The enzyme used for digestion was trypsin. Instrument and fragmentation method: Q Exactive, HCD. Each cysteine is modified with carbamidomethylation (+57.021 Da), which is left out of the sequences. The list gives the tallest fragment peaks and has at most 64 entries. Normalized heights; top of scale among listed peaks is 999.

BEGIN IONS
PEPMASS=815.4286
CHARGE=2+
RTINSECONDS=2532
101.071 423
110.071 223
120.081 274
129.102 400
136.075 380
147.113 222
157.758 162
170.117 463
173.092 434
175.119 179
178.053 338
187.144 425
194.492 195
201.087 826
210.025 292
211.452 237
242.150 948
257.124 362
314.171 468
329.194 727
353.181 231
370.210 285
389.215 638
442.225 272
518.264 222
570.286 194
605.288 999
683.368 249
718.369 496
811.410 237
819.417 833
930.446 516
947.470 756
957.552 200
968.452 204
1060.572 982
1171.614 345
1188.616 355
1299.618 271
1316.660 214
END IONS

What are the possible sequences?
1) AELQQLQTLSENQK (0.99)

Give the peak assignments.
605.288 y_5
1060.572 y_9
242.150 int(LQ)
819.417 y_7
201.087 b_2
947.470 y_8
389.215 y_3
930.446 y_8-NH3
718.369 y_6
314.171 b_3
173.092 a_2
101.071 imm Q
129.102 y_1-H2O
257.124 int(QQ)
1188.616 y_10
1171.614 y_10-NH3
370.210 int(LQQ)
442.225 b_4
683.368 b_6
147.113 y_1
518.264 y_4
1316.660 y_11
570.286 b_5

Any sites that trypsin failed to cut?
No, none.

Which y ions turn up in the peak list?
y1, y3, y4, y5, y6, y7, y8, y9, y10 and y11.

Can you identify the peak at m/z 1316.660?
The peak at m/z 1316.660 is the ion y_11, which here means the last 11 residues (QQLQTLSENQK), charge 1+.